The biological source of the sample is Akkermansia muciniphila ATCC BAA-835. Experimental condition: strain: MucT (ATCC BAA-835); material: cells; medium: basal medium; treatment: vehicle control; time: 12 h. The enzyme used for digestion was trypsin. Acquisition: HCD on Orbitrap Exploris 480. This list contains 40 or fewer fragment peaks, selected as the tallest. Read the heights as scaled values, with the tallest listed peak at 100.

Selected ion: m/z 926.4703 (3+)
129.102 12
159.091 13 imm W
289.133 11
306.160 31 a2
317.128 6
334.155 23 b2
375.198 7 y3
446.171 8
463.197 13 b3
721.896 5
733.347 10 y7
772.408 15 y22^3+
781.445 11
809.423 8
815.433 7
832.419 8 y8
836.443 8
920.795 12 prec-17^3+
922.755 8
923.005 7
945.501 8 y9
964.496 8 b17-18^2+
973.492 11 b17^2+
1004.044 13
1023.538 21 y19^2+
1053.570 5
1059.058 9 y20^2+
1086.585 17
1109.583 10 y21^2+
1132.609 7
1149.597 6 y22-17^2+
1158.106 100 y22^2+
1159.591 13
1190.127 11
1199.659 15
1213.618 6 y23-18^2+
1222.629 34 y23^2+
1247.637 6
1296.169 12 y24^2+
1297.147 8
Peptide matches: {"WFEPTAGSLEAMRDLKLVAATDAER": "90%"}
Mods: none; Chemical formula: C122H193N33O39S; Backbone bonds with an ion: 10 of 24; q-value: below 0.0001; Protein's organism: Akkermansia muciniphila